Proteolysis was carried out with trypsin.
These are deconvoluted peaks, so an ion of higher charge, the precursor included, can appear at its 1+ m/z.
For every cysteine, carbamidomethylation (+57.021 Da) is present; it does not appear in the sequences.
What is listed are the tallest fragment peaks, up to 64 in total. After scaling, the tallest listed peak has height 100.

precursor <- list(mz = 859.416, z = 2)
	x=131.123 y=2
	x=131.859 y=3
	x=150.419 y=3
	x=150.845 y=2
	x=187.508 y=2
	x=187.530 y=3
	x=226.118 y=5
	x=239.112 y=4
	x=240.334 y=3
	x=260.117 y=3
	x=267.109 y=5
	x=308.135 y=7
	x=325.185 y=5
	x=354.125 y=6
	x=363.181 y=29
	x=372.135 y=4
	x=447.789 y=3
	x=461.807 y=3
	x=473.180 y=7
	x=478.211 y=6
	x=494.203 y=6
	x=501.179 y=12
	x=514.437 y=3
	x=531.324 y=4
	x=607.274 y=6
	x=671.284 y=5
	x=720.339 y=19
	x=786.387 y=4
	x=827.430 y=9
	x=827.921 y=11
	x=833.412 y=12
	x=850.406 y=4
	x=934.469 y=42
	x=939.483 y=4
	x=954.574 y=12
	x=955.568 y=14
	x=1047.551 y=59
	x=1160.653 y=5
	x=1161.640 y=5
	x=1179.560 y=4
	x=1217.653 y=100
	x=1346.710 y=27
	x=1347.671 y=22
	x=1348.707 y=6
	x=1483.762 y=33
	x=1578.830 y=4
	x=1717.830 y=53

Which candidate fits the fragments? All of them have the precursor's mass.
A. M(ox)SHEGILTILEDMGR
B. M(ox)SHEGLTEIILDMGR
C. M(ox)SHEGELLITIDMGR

M(ox)SHEGILTILEDMGR, choice A.

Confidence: 0.99
Fragment annotation: 363.18 y(3), 478.21 y(4), 720.34 y(6), 833.41 y(7), 934.47 y(8), 1047.55 y(9), 1160.65 y(10), 1217.65 y(11), 1346.71 y(12), 1483.76 y(13), 372.14 b(3), 501.18 b(4), 671.28 b(6), 308.14 b(3)-CH4SO, 354.13 b(3)-H2O, 494.20 b(5)-CH4SO, 473.18 a(4), 850.41 precursor-H2O++, 1717.83 precursor, 267.11 HE internal